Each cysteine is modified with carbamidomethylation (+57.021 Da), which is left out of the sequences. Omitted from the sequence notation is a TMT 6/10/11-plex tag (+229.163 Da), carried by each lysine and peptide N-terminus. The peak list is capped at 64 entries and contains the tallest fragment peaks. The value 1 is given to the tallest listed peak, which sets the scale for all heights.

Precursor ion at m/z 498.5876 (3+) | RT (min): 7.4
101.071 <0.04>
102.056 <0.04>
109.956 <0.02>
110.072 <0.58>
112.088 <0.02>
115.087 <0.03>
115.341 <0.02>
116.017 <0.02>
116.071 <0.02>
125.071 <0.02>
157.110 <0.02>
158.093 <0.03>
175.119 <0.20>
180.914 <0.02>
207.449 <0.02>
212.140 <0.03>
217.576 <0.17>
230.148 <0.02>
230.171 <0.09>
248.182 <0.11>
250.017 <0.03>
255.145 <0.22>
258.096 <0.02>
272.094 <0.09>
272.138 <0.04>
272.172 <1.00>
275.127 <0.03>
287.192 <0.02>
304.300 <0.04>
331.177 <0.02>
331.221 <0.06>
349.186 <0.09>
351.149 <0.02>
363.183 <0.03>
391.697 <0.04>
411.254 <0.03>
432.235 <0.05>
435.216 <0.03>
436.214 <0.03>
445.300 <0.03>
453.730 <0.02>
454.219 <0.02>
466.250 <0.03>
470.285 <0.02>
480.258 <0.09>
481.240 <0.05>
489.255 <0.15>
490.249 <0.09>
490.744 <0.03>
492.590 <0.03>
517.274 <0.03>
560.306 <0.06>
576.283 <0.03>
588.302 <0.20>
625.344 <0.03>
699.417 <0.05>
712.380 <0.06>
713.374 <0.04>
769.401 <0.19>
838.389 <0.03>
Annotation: 175.119 [y1 +R], 272.172 [y2 +P], 625.344 [y5 +QPQ], 712.380 [y6 +S], 769.401 [y7 +G], 453.730 [y8^2 +H], 331.221 [b1 +T], 588.302 [b3 +PC], 363.183 [b4^2 +H], 391.697 [b5^2 +G], 435.216 [b6^2 +S], 157.110 [y1-H2O], 158.093 [y1-NH3], 255.145 [y2-NH3], 480.258 [y4-NH3], 560.306 [a3], 492.590 [precursor-H2O^3], 101.071 [imm(Q)], 110.072 [imm(H)], 112.088 [imm(R-NH3)], 230.171 [whole tag]
Shortlist:
1. TPCHGSQPQPR (almost certain)
Monoisotopic mass: 1492.7408 Da
Precursor mass error: +0.1 ppm
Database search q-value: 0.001
Source protein: RCG45278, isoform CRA_a (Jcad, A6K9F8)
Protein positions: 302-312
Species: Rattus norvegicus
Residues the ladder does not order: P2-C3, Q7-Q9

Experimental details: Material from Rattus norvegicus was analysed. Sample details: material: adenohypophysis; multiplexed conditions: negative control and GnRH (gonadorelin) treated. The digesting enzyme was trypsin. Fragmentation was carried out by HCD, with Q Exactive HF as the instrument.